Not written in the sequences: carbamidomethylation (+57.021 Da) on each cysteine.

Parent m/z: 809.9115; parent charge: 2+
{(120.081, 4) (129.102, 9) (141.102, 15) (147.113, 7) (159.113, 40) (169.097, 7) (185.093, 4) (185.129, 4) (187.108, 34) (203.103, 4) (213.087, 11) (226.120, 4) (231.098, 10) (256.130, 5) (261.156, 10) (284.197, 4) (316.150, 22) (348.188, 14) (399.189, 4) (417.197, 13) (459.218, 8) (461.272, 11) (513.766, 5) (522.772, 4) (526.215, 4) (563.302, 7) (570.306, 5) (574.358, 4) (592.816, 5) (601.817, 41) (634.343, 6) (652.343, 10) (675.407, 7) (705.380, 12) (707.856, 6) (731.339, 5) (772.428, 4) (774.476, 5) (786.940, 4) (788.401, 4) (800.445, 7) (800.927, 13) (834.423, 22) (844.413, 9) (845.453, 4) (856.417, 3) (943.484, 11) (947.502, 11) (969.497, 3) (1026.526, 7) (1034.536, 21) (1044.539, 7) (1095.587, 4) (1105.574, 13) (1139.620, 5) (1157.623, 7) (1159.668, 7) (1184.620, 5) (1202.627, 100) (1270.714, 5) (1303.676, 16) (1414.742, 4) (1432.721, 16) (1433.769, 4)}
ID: SVETPASIEAASELSK
Assignment confidence: 99%
Chemical formula: C68H115N17O28
Bond coverage: 11 of 15
Protein: Catalase B (catB, Q877A8)
Organism: Aspergillus oryzae
Termini: one end was not made by the enzyme
Order taken from the database: S1-V2, S12-S15
Labelled peaks:
{(120.081, 4) [?] (129.102, 9) [y1-H2O+] (141.102, 15) [?] (147.113, 7) [y1+] (159.113, 40) [a2+] (169.097, 7) [b2-H2O+] (185.093, 4) [?] (185.129, 4) [?] (187.108, 34) [b2+] (203.103, 4) [int(ET-CO)] (213.087, 11) [int(ET-H2O)] (226.120, 4) [?] (231.098, 10) [int(ET)] (256.130, 5) [int(PAS)] (261.156, 10) [?] (284.197, 4) [?] (316.150, 22) [b3+] (348.188, 14) [?] (399.189, 4) [b4-H2O+] (417.197, 13) [b4+] (459.218, 8) [?] (461.272, 11) [?] (513.766, 5) [?] (522.772, 4) [?] (526.215, 4) [?] (563.302, 7) [y5+] (570.306, 5) [?] (574.358, 4) [?] (592.816, 5) [y12-H2O++] (601.817, 41) [y12++] (634.343, 6) [y6+] (652.343, 10) [y13++] (675.407, 7) [?] (705.380, 12) [y7+] (707.856, 6) [y14-H2O++] (731.339, 5) [?] (772.428, 4) [?] (774.476, 5) [?] (786.940, 4) [?] (788.401, 4) [?] (800.445, 7) [?] (800.927, 13) [?] (834.423, 22) [y8+] (844.413, 9) [?] (845.453, 4) [?] (856.417, 3) [?] (943.484, 11) [?] (947.502, 11) [y9+] (969.497, 3) [?] (1026.526, 7) [?] (1034.536, 21) [y10+] (1044.539, 7) [?] (1095.587, 4) [?] (1105.574, 13) [y11+] (1139.620, 5) [?] (1157.623, 7) [?] (1159.668, 7) [?] (1184.620, 5) [y12-H2O+] (1202.627, 100) [y12+] (1270.714, 5) [?] (1303.676, 16) [y13+] (1414.742, 4) [?] (1432.721, 16) [y14+] (1433.769, 4) [?]}

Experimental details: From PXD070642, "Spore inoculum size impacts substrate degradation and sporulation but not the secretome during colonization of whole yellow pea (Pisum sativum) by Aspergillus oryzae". The study covers Lathyrus oleraceus and Aspergillus oryzae RIB40. The study asks how spore inoculum size affects solid-state fermentation of whole yellow pea by Aspergillus oryzae, grown for 7 days. Aqueous extracts of colonized peas from different inoculum sizes were compared by secretome proteomics, alongside enzyme assays, colonization, biomass loss and sporulation. Sample details: material: aqueous extract of colonized pea; time: 7 days; medium: whole yellow pea (solid-state fermentation). The proteins underwent trypsin digestion. Instrument = Orbitrap Exploris 480.